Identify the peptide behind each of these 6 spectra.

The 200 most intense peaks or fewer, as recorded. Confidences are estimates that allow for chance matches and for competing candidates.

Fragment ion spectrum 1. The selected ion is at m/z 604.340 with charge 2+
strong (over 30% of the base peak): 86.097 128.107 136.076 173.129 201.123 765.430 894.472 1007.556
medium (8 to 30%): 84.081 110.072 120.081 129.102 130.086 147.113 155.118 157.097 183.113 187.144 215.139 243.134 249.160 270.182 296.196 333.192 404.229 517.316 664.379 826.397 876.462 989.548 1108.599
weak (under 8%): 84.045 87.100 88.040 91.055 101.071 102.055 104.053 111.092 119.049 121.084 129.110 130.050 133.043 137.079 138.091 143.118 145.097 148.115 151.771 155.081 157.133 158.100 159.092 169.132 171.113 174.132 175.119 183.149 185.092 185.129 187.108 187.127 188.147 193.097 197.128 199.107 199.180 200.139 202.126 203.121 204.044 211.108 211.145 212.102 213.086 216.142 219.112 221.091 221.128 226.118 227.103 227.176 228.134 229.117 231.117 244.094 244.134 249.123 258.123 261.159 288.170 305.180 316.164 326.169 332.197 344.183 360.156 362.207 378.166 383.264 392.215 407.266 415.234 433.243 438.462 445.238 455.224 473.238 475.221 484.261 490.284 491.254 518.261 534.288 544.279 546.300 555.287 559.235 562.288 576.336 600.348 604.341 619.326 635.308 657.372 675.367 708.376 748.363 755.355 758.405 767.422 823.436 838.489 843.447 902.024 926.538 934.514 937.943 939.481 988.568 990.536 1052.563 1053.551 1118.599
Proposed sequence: VTLETFLAWK
Confidence: 0.99
Chemical formula: C59H90N12O15
Ions assigned: 84.045: imm E-H2O; 84.081: imm K-NH3; 86.097: imm L/I; 87.100: imm L/I isotope; 102.055: imm E; 120.081: imm F; 121.084: imm F isotope; 129.102: y1-H2O; 130.086: y1-NH3; 147.113: y1; 148.115: y1 isotope; 157.133: internal-LA-CO; 159.092: imm W; 173.129: a2; 174.132: a2 isotope; 183.113: b2-H2O; 185.129: internal-LA; 187.144: internal-TL-CO; 188.147: internal-TL-CO isotope; 197.128: internal-TL-H2O; 201.123: b2; 202.126: b2 isotope; 215.139: internal-TL; 216.142: internal-TL isotope; 221.128: internal-TF-CO; 243.134: internal-LE; 249.123: internal-TF; 258.123: internal-AW; 261.159: internal-FL; 296.196: b3-H2O; 316.164: y2-NH3; 326.169: internal-TLE-H2O; 332.197: internal-FLA; 333.192: y2; 344.183: internal-TLE; 360.156: internal-ETF-H2O; 362.207: internal-TFL; 378.166: internal-ETF; 404.229: y3; 433.243: internal-TFLA; 491.254: internal-LETF; 517.316: y4; 604.341: p 2+; 664.379: y5; 765.430: y6; 876.462: y7-H2O; 894.472: y7; 989.548: y8-H2O; 990.536: y8-NH3; 1007.556: y8; 1108.599: y9

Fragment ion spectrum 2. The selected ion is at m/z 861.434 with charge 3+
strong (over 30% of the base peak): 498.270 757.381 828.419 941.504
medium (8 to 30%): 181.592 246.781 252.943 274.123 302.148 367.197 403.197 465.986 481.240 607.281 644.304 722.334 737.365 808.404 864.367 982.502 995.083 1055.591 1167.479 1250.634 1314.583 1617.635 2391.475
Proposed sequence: MGTNLMYMAPGFITLIAIYNYGK
Confidence: 0.90
Chemical formula: C120H184N26O31S3
Ions assigned: 302.148: internal-PGF; 367.197: y3; 481.240: y4; 644.304: y5; 757.381: y6; 828.419: y7; 941.504: y8; 1167.479: b11; 1314.583: b12

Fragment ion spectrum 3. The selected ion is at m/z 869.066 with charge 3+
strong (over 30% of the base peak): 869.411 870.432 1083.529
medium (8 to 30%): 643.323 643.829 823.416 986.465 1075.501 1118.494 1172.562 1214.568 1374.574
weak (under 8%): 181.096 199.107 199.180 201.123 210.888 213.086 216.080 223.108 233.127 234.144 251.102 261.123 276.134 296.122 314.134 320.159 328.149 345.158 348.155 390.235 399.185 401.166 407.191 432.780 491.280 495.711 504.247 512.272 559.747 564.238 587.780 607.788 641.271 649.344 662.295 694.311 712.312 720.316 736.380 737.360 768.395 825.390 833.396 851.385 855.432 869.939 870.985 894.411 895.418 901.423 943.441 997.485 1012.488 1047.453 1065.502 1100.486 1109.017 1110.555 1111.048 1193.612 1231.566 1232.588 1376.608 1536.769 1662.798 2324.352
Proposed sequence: GVYSPTDPTEAIC(+57.02)MPYSSGTTGVSK
Confidence: 0.99
Chemical formula: C111H173N27O41S2
Ions assigned: 181.096: internal-PT-H2O; 199.107: internal-PT; 213.086: internal-DP; 223.108: internal-YS-CO; 233.127: internal-PY-CO; 234.144: y2; 251.102: internal-YS; 261.123: internal-PY; 296.122: internal-PTD-H2O; 314.134: internal-PTD; 320.159: b3; 328.149: internal-PTE; 345.158: internal-AIC(+57.02); 348.155: internal-YSP; 390.235: y4; 399.185: internal-PTEA; 401.166: internal-SPTD; 407.191: b4; 491.280: y5; 504.247: b5; 512.272: internal-PTEAI; 607.788: y12 2+; 641.271: internal-PTDPTE; 649.344: y7; 720.316: b7; 736.380: y8; 823.416: y9; 943.441: y18 2+; 986.465: y10; 1047.453: b10; 1083.529: y11; 1100.486: b11-H2O; 1118.494: b11; 1214.568: y12; 1231.566: b12

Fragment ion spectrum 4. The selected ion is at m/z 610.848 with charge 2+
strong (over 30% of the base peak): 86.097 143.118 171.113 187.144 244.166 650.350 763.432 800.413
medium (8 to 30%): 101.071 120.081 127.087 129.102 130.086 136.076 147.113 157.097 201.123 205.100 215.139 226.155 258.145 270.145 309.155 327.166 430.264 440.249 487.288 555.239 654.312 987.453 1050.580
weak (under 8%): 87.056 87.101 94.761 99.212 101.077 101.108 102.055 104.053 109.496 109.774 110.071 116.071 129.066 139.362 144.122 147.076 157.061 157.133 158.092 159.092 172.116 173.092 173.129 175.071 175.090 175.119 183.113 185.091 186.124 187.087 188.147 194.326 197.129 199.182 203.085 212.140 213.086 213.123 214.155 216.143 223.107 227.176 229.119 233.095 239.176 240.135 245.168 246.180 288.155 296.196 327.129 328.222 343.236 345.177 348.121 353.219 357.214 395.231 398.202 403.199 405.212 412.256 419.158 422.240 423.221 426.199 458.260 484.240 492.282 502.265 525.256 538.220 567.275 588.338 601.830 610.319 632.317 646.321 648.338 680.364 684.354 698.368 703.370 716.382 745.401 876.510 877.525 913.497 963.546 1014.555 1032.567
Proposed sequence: GLSSLLYGSVPK
Confidence: 0.99
Chemical formula: C56H93N13O17
Ions assigned: 86.097: imm L/I; 87.101: imm L/I isotope; 101.108: imm K; 129.102: y1-H2O; 130.086: y1-NH3; 136.076: imm Y; 143.118: a2; 144.122: a2 isotope; 147.076: internal-SS-CO; 147.113: y1; 157.061: internal-SS-H2O; 171.113: b2; 172.116: b2 isotope; 173.129: internal-LS-CO; 175.071: internal-SS; 183.113: internal-LS-H2O; 197.129: internal-VP; 199.182: internal-LL-CO; 201.123: internal-LS; 226.155: y2-H2O; 227.176: internal-LL; 240.135: b3-H2O; 244.166: y2; 245.168: y2 isotope; 258.145: b3; 270.145: internal-LSS-H2O; 288.155: internal-LSS; 327.166: b4-H2O; 343.236: y3; 345.177: b4; 412.256: y4-H2O; 430.264: y4; 440.249: b5-H2O; 458.260: b5; 487.288: y5; 650.350: y6; 763.432: y7; 876.510: y8; 963.546: y9; 1032.567: y10-H2O; 1050.580: y10

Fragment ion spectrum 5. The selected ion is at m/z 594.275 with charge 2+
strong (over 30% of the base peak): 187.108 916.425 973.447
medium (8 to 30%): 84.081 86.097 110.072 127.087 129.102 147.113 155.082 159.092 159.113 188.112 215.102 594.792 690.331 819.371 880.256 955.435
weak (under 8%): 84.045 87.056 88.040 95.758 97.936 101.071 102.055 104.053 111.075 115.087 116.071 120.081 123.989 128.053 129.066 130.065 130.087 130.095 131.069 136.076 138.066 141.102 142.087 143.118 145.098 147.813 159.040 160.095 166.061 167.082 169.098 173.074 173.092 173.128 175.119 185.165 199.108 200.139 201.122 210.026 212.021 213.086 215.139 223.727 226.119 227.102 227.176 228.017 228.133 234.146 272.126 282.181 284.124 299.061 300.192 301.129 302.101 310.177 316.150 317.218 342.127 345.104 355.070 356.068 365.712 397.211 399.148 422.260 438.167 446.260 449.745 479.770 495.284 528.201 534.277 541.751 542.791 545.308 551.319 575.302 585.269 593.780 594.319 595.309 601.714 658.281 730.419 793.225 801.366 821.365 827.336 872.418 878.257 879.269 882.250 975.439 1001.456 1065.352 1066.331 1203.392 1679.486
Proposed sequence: DVGPEDEEGIK
Confidence: 0.99
Chemical formula: C49H78N12O22
Ions assigned: 84.045: imm E-H2O; 84.081: imm K-NH3; 86.097: imm L/I; 88.040: a1; 102.055: imm E; 127.087: internal-GP-CO; 129.102: y1-H2O; 130.087: y1-NH3; 147.113: y1; 155.082: internal-GP; 187.108: a2; 188.112: a2 isotope; 199.108: internal-PE-CO; 215.102: b2; 227.102: internal-PE; 272.126: b3; 284.124: internal-GPE; 300.192: y3-NH3; 317.218: y3; 342.127: internal-PED; 399.148: internal-GPED; 446.260: y4; 575.302: y5; 585.269: p-H2O 2+; 690.331: y6; 801.366: y7-H2O; 819.371: y7; 916.425: y8; 955.435: y9-H2O; 973.447: y9

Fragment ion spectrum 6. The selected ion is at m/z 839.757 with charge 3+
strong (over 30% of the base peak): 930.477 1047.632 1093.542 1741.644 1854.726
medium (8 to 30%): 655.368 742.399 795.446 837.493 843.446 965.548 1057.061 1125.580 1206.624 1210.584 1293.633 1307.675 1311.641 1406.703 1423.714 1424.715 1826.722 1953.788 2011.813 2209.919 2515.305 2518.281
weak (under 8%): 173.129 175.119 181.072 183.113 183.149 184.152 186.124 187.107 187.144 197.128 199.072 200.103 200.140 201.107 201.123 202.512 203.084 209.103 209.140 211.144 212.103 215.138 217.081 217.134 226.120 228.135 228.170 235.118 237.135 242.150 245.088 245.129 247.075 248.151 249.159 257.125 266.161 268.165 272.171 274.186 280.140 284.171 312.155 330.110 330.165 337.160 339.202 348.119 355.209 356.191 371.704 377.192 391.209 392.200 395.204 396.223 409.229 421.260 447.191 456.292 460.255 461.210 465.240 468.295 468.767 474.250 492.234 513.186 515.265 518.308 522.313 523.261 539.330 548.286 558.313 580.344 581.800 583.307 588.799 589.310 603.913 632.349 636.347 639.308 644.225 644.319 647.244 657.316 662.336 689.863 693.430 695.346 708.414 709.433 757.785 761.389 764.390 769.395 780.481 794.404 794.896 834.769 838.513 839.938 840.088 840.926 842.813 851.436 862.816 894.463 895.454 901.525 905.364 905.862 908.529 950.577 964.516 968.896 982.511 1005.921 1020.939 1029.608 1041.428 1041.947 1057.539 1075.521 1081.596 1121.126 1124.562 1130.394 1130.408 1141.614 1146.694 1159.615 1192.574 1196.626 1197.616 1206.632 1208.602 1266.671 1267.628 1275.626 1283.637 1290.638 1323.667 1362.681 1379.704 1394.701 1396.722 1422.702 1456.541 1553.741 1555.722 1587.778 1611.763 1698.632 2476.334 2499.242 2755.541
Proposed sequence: HKEQLQSLMDTLYSTSPHFVR
Confidence: 0.99
Chemical formula: C111H173N31O34S
Ions assigned: 175.119: y1; 248.151: b2-H2O; 266.161: b2; 274.186: y2; 312.155: internal-DTL-H2O; 330.110: internal-MDT-H2O; 330.165: internal-DTL; 348.119: internal-MDT; 371.704: y6 2+; 377.192: b3-H2O; 395.204: b3; 421.260: y3; 447.191: internal-SLMD; 461.210: internal-LMDT; 474.250: b8-NH3 2+; 523.261: b4; 548.286: b9 2+; 558.313: y4; 636.347: b5; 655.368: y5; 742.399: y6; 794.404: b13 2+; 843.446: y7; 851.436: b7; 930.477: y8; 964.516: b8; 1075.521: y9-H2O; 1093.542: y9; 1192.574: b10-H2O; 1206.624: y10; 1210.584: b10; 1283.637: a11; 1290.638: y11-NH3; 1293.633: b11-H2O; 1307.675: y11; 1311.641: b11; 1406.703: b12-H2O; 1422.702: y12; 1553.741: y13; 1587.778: b13

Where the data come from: The sample comes from Nematostella vectensis. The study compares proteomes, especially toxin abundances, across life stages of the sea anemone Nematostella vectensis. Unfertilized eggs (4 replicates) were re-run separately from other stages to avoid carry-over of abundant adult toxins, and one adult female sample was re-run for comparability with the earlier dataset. The digest was prepared with trypsin. The spectra were recorded on Q Exactive. These are deconvoluted peaks, so an ion of higher charge, the precursor included, can appear at its 1+ m/z.